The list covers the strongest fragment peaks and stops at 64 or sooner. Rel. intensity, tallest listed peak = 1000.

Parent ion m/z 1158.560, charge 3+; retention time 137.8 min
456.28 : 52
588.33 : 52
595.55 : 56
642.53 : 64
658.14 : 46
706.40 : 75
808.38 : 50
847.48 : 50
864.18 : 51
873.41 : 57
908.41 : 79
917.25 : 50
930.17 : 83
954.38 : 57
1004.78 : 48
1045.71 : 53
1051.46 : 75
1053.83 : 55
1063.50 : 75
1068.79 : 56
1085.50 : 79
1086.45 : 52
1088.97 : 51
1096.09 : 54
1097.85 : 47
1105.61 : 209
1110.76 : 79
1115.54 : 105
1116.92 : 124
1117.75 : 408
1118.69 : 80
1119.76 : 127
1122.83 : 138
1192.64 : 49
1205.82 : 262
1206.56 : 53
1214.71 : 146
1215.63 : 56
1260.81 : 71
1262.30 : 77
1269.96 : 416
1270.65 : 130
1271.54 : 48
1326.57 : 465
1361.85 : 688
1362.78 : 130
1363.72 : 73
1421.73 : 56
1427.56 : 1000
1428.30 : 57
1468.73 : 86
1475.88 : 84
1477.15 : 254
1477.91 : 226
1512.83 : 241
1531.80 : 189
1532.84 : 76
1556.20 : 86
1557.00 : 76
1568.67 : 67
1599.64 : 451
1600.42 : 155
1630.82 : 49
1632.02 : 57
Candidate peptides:
1) FQSSAVMALQEACEAYLVGLFEDTN[+0.9840]LCAIHAK	70%
2) something else	30%
Neutral mass: 3472.658 Da
Fragment assignments: 642.53 y6, 1475.88 y13, 1205.82 y22++, 1269.96 y23++, 1326.57 y24++, 1361.85 y25++, 1427.56 y26++, 1477.15 y27++, 1512.83 y28++, 1556.20 y29++, 1599.64 y30++, 1063.50 b10, 1192.64 b11

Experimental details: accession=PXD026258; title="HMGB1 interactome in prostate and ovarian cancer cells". This one is from Homo sapiens. The sample: material: cancer cells. Proteins were cut into peptides with trypsin. MS/MS on LTQ Orbitrap Velos, fragmentation by CID. Fragments were measured at unit resolution, so match them within 0.5 m/z.